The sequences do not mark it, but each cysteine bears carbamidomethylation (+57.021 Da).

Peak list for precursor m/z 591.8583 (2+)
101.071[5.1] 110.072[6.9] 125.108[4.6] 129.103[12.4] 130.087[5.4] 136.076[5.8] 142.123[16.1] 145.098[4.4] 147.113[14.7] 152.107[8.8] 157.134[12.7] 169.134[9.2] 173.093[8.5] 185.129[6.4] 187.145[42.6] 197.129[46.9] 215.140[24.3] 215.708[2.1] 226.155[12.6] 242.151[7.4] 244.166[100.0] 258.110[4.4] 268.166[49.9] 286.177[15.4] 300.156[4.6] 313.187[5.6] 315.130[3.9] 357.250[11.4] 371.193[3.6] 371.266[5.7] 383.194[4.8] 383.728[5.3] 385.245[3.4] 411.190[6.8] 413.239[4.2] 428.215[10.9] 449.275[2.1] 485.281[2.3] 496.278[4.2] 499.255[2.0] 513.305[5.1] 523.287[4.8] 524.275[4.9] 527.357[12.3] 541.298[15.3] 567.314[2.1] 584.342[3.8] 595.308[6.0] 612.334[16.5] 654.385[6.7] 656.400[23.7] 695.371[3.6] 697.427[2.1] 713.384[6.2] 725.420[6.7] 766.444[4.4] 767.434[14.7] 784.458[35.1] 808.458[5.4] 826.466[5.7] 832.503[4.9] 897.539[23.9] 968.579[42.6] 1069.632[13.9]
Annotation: imm. Q (101.071), y1-H2O (129.103), y1-NH3 (130.087), internal-TA-CO (145.098), y1 (147.113), internal-AL-CO (157.134), internal-TA (173.093), internal-AL (185.129), a2 (187.145), b2-H2O (197.129), b2 (215.140), y2-H2O (226.155), internal-LQ (242.151), y2 (244.166), internal-QE (258.110), b3-H2O (268.166), b3 (286.177), internal-EGL (300.156), internal-ALQ (313.187), internal-QEG (315.130), y3 (357.250), internal-LQE (371.193), y7-H2O^2 (383.728), internal-EGLI (413.239), internal-LQEG (428.215), y8^2 (449.275), y5 (527.357), y6 (656.400), b7-H2O (695.371), b7 (713.384), y7-H2O (766.444), y7-NH3 (767.434), y7 (784.458), b8-H2O (808.458), b8 (826.466), y8 (897.539), y9 (968.579), y10 (1069.632)
Putative IDs:
1) LTALQEGLIPK 0.99
PTMs: none
Backbone bonds with an ion: 10 of 10
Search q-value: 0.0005
Protein match: Histone deacetylase complex subunit SAP130 (SAP130, Q5F3U0)
Position in protein: 978-988

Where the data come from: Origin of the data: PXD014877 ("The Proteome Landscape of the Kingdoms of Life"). Sample details: organism: Gallus gallus; fraction: high-pH fraction 7. For digestion, trypsin was used. Which instrument and fragmentation? Q Exactive and HCD.